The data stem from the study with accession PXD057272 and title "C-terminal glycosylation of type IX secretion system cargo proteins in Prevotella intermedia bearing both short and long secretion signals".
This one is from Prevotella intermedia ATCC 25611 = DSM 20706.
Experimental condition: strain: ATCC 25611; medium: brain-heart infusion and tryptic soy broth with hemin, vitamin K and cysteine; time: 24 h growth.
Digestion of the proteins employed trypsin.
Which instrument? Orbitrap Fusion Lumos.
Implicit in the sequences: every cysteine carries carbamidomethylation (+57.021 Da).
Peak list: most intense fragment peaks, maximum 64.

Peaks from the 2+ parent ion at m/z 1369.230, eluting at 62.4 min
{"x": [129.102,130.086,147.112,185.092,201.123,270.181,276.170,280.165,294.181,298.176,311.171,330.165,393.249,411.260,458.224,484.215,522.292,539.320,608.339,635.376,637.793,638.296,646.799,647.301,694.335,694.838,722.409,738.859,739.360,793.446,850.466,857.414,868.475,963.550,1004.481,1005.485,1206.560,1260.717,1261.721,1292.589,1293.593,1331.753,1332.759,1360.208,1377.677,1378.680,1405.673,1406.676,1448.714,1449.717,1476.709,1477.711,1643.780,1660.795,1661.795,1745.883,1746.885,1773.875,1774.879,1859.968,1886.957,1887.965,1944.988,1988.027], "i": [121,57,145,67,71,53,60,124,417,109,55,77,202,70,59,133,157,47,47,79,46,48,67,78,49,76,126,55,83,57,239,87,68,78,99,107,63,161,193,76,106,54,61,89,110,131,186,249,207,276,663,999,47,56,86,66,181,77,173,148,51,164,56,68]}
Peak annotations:
147.112 y1
294.181 y2
393.249 y3
522.292 y4
635.376 y5
722.409 y6
793.446 y7
850.466 y8
963.550 y9
1260.717 y12
1331.753 y13
129.102 y1-H2O
130.086 y1-NH3
276.170 y2-H2O
280.165 internal PSI-H2O
298.176 internal PSI
330.165 internal SLE
411.260 internal PSII
539.320 internal PSIIGA
1261.721 y12 M+1
1332.759 y13 M+1
Assignment: (+26)-QSSRPYLFSNSLAPSIIGASLEVFK - 0.65
Precursor neutral mass: 2736.445 Da